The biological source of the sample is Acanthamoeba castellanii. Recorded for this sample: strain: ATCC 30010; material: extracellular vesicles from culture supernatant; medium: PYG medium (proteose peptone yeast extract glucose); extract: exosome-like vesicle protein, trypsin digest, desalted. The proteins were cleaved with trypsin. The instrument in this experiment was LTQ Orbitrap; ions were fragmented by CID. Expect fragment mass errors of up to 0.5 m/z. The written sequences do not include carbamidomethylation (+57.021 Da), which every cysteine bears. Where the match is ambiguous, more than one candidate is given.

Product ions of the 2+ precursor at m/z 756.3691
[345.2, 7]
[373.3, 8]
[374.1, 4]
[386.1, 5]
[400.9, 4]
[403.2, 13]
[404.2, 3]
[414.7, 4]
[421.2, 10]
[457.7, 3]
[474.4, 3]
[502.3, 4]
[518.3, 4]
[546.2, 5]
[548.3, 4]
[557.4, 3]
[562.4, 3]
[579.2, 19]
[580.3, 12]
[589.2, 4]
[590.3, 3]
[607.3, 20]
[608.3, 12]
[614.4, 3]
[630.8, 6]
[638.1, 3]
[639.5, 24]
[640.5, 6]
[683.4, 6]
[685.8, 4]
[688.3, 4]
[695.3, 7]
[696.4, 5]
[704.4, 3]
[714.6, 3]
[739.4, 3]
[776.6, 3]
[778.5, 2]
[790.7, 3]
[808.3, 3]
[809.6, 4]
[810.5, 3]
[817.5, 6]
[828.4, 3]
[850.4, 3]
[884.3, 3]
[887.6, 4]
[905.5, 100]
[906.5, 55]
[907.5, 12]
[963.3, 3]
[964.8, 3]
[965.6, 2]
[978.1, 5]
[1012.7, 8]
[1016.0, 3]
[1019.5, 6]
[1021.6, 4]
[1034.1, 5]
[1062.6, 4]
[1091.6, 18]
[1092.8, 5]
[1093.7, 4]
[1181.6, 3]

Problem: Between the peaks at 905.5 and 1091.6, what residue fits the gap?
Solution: Gap: 186.1 | Match: tryptophan (W) | Residue mass: 186.1

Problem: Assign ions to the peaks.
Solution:
- b3-H2O, 403.2
- b3-H2O M+1, 404.2
- b3, 421.2
- y5, 548.3
- a4, 579.2
- b4-H2O, 589.2
- b4, 607.3
- y10^2, 639.5
- y6, 695.3
- b5, 704.4
- y7, 808.3
- b6, 817.5
- y8-H2O, 887.6
- y8, 905.5
- y8 M+1, 906.5
- y9, 1091.6
- y9 M+1, 1092.8

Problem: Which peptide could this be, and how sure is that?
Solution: FSWWPLFNTGEK
Confidence in the match: 99%